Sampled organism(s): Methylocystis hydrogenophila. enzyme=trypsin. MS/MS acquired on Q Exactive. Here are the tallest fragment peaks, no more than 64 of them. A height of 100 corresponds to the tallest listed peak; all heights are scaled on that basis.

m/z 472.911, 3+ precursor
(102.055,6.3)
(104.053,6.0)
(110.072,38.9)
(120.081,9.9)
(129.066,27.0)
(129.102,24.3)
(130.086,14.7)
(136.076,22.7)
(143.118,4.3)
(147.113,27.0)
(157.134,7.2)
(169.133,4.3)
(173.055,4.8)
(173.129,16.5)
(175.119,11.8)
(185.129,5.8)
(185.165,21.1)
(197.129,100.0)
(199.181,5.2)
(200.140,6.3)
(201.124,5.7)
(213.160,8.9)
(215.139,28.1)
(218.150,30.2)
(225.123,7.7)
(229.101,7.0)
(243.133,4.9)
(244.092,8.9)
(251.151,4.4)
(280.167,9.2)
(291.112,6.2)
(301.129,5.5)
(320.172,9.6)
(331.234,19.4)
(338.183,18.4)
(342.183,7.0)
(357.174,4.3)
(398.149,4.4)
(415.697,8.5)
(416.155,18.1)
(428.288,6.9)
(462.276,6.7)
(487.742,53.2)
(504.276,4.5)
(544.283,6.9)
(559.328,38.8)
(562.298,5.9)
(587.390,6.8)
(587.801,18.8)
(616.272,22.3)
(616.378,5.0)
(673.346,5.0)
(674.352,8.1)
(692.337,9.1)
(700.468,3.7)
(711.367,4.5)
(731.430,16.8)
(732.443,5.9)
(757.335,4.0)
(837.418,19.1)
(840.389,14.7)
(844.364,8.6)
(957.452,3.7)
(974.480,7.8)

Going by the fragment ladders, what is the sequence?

With a charge of 3+, the precursor at m/z 472.911 amounts to 1415.711 Da as a neutral molecule.

y ladder as read from the C-terminus, with water plus a proton (19.018) as the base:
y1 147.113: +128.095 = K
y2 218.150: +71.037 = A
y3 331.234: +113.084 = L/I
y4 462.276: +131.042 = M
y5 559.328: +97.052 = P
y6 674.352: +115.024 = D
y7 837.418: +163.066 = Y
y8 974.480: +137.062 = H
From the last y ion to the whole peptide (MH+): 442.24 = residues not identified by this step

So far the sequence reads <442.24>HYDPMLAK, with masses in place of the unread parts. Mass does not tell L from I, so L stands for either.

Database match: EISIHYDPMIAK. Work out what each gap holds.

EISI weighs 442.243, for the gap of 442.24.
Its calculated mass is 1415.712 Da, and the precursor gives 1415.711.

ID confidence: 0.99
Fragment matches: 102.055 = a1, 104.053 = Imm-M, 110.072 = Imm-H, 129.102 = y1-H2O, 130.086 = y1-NH3, 136.076 = Imm-Y, 147.113 = y1, 157.134 = int IA-CO, 185.129 = int IA, 200.140 = y2-H2O, 201.124 = y2-NH3, 215.139 = a2, 218.150 = y2, 225.123 = b2-H2O, 229.101 = int PM, 243.133 = b2, 251.151 = int IH, 280.167 = y5++, 301.129 = int HY, 320.172 = int SIH-H2O, 331.234 = y3, 338.183 = int SIH, 342.183 = int PMI, 416.155 = int HYD, 462.276 = y4, 487.742 = y8++, 544.283 = y9++, 559.328 = y5, 562.298 = b5-H2O, 587.801 = y10++, 674.352 = y6, 837.418 = y7, 840.389 = b7-H2O, 957.452 = y8-NH3, 974.480 = y8